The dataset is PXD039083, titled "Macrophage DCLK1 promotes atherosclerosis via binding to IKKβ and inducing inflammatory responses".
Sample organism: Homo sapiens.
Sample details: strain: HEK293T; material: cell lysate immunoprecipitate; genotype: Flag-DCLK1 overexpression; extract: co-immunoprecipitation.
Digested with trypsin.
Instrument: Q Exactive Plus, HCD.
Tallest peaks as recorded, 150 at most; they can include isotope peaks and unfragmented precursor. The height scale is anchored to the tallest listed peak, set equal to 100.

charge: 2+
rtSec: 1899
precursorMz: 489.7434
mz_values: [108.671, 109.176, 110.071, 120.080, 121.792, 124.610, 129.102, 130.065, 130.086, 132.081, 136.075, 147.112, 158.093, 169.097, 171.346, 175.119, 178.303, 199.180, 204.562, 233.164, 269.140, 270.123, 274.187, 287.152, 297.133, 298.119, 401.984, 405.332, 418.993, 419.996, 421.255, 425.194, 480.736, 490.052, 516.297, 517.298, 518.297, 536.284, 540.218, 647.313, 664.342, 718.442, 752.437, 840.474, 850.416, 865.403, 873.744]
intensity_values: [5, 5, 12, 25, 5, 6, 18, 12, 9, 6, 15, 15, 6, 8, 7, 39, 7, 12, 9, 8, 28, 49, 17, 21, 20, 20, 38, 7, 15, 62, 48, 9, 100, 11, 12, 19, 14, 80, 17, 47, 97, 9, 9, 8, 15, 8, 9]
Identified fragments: 120.080 = F immonium, 158.093 = y1-NH3, 175.119 = y1, 274.187 = y2, 287.152 = a2, 297.133 = b2-H2O, 298.119 = b2-NH3, 421.255 = y3, 425.194 = b3-H2O, 480.736 = prec-H2O^2, 536.284 = y4, 540.218 = b4-H2O, 647.313 = y5-NH3, 664.342 = y5, 850.416 = y6
Proposed peptides:
* QWQDFVR 99%
Modifications: none; Monoisotopic mass: 977.4719 Da; Error: +0.3 ppm; Intensity explained: 55%; Bonds covered: 6 of 6; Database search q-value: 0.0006; Protein match: Nucleoredoxin (NXN, Q6DKJ4); Location: 99-105; Order not fixed by the main ion series: none